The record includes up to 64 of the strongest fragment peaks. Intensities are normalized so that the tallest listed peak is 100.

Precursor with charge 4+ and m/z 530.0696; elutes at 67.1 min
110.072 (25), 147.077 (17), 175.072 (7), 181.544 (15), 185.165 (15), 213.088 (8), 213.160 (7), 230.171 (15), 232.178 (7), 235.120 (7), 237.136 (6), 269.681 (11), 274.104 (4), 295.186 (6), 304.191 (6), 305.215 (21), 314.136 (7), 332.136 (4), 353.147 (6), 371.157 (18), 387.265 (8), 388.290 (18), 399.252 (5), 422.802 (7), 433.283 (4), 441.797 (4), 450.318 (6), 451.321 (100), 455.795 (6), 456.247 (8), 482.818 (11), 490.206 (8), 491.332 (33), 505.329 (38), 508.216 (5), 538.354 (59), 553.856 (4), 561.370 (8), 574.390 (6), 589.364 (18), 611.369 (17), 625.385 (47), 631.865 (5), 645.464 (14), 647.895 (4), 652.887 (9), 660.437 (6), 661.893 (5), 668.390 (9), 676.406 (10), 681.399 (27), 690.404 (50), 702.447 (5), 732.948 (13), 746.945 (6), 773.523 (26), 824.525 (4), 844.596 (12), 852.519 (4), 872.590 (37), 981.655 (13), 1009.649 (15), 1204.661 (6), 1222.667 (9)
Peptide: VLK[TMTpro]QVHPDTGISSK[TMTpro] [0.99]
Chemical formula: C82[13C]14H163N21[15N]4O27; Explained intensity: 71%; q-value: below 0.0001; Precursor neutral mass: 2116.249 Da; Stretches of unproven order: V1-L2
Peak annotations:
y_1 451.32
y_2 538.35
y_2²⁺ 269.68
y_3 625.39
b_2 213.16
b_3 645.46
b_4 773.52
b_4²⁺ 387.27
b_5 872.59
b_6 1009.65
b_6²⁺ 505.33
b_7²⁺ 553.86
b_8²⁺ 611.37
b_9²⁺ 661.89
b_10²⁺ 690.40
b_11²⁺ 746.95
y_3-H2O²⁺ 304.19
b_9-H2O²⁺ 652.89
b_10-H2O²⁺ 681.40
a_2 185.17
a_5 844.60
a_6 981.66
internal-SS-CO 147.08
internal-SS 175.07
internal-PD 213.09
internal-HP 235.12
internal-VH 237.14
internal-DTG 274.10
internal-PDT 314.14
internal-PDTG 371.16
internal-K[TMTpro]Q 561.37
internal-K[TMTpro]QV 660.44
H immonium 110.07
cleaved tag 305.22

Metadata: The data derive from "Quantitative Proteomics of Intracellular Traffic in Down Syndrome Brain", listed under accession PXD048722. Sample source (organism): Mus musculus. The sample: strain: Ts65Dn x B6C3F1 offspring; material: cerebral cortex synaptic fraction; extract: Triton-insoluble synaptic fraction. Peptides were produced with trypsin as the protease. The mass spectrometer used for acquisition was Orbitrap Fusion.